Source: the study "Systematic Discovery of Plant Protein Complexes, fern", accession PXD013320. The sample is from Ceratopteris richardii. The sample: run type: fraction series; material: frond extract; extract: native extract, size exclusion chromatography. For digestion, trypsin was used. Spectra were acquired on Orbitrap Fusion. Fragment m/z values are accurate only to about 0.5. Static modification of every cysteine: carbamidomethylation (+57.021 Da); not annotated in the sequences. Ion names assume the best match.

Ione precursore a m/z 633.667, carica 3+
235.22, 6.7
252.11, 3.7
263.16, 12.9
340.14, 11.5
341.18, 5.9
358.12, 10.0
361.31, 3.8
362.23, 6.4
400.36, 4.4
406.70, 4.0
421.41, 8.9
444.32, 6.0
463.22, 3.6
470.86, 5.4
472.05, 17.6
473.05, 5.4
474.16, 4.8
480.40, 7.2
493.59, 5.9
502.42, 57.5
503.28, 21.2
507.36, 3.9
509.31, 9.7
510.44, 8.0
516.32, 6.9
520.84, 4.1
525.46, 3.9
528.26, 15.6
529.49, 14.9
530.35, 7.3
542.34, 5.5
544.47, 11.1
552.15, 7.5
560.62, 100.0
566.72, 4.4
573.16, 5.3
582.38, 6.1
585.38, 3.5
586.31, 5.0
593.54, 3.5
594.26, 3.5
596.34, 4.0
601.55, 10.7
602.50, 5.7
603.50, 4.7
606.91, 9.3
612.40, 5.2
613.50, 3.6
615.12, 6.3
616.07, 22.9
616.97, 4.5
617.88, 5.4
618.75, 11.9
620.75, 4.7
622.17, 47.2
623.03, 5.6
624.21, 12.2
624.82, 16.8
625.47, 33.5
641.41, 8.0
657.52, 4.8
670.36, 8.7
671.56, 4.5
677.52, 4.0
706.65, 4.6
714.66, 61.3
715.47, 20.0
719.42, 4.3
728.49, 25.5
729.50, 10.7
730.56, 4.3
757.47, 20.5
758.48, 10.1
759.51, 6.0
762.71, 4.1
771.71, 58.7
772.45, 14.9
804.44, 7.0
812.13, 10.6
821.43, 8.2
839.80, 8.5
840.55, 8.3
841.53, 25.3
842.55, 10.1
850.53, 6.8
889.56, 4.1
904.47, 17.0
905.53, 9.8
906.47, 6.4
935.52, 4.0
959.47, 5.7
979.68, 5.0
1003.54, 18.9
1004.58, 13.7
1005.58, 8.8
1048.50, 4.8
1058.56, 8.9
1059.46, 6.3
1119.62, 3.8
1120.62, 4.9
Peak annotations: 400.36 [y3]; 528.26 [y4]; 641.41 [y5]; 728.49 [y6]; 841.53 [y7]; 421.41 [y7^2]; 544.47 [y9^2]; 714.66 [y12^2]; 771.71 [y13^2]; 839.80 [y14^2]; 560.62 [y14^3]; 358.12 [b3]; 472.05 [b4]; 812.13 [b7]; 959.47 [b8]; 1058.56 [b9]; 340.14 [b3-H2O]; 473.05 [b4 iso1]; 729.50 [y6 iso1]; 842.55 [y7 iso1]; 1059.46 [b9 iso1]
First choice: GYHNPQDFVLSIQKPR
Confidence: very strong
Chemical formula: C86H131N25O24
Intensity explained: 37%
Source protein: 6-phosphogluconate dehydrogenase, decarboxylating (KP509_22G077800, A0A8T2S9H1)
Residues: 59-74
Organism: Ceratopteris richardii
Neutral mass: 1897.979 Da
Order taken from the database: G1-Y2, P5-D7, K14-R16